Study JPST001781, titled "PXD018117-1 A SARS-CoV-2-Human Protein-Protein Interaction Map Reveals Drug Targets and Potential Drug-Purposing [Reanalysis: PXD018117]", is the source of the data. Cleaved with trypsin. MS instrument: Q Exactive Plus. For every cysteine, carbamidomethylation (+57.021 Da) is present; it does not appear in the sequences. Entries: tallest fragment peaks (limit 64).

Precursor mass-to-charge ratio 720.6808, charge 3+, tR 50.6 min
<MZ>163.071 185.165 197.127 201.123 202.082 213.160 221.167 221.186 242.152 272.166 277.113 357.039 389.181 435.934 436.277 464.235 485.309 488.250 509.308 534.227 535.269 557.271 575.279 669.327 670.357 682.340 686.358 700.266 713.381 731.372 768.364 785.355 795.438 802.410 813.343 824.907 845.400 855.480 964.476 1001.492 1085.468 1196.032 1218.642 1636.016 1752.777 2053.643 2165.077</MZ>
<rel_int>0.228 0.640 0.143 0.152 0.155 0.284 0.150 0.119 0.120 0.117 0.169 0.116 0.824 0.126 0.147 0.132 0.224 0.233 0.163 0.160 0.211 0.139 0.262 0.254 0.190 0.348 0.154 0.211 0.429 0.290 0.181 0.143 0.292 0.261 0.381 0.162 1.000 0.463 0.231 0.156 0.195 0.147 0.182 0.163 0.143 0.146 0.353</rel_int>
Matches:
1) FDNPVLPFNDGVYFASTEK: 0.90
Modifications: none
Theoretical neutral mass: 2159.0211 Da
Mass error: -0.3 ppm
Residues whose order the peaks leave open: F1-L6, P7-D10, G11-V12, S16-K19
What each peak is: 464.235 [y4]; 535.269 [y5]; 669.327 [b6-NH3]; 682.340 [y6]; 686.358 [b6]; 845.400 [y7]; 1001.492 [y9]